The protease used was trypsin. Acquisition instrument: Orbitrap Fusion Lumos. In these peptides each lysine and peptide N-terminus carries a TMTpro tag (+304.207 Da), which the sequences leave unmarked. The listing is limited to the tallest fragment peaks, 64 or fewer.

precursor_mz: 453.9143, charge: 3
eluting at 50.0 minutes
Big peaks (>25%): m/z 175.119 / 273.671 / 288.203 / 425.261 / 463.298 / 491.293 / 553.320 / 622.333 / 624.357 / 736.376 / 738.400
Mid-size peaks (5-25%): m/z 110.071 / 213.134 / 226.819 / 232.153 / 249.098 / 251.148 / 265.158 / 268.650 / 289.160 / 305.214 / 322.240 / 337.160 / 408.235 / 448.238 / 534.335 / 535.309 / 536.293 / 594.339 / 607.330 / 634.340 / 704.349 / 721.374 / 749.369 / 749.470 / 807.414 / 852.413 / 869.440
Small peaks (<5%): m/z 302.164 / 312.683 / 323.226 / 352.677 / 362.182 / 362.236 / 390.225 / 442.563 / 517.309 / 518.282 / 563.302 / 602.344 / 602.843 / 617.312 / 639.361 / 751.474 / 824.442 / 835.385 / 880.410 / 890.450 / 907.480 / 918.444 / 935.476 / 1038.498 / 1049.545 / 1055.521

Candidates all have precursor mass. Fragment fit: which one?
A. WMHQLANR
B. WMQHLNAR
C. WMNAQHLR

Best fit: C
Looking at matched b and y ions, we get 7 for A, 5 for B and 14 for C.

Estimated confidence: very high, 99%
Annotation:
| m/z | ion |
|---|---|
| 491.293 | b1 |
| 425.261 | y3 |
| 622.333 | b2 |
| 463.298 | a1 |
| 738.400 | y6 |
| 624.357 | y5 |
| 553.320 | y4 |
| 736.376 | b3 |
| 175.119 | y1 |
| 288.203 | y2 |
| 536.293 | y4-NH3 |
| 305.214 | whole tag |
| 110.071 | imm. H |
| 869.440 | y7 |
| 721.374 | y6-NH3 |
| 807.414 | b4 |
| 408.235 | y3-NH3 |
| 213.134 | y3++ |
| 607.330 | y5-NH3 |
| 852.413 | y7-NH3 |
| 251.148 | internal-HL |
| 594.339 | a2 |
| 535.309 | y4-H2O |
| 268.650 | y4-NH3++ |
| 337.160 | internal-AQH |
| 448.238 | prec-NH3+++ |
| 935.476 | b5 |
| 312.683 | y5++ |
| 918.444 | b5-NH3 |
| 907.480 | a5 |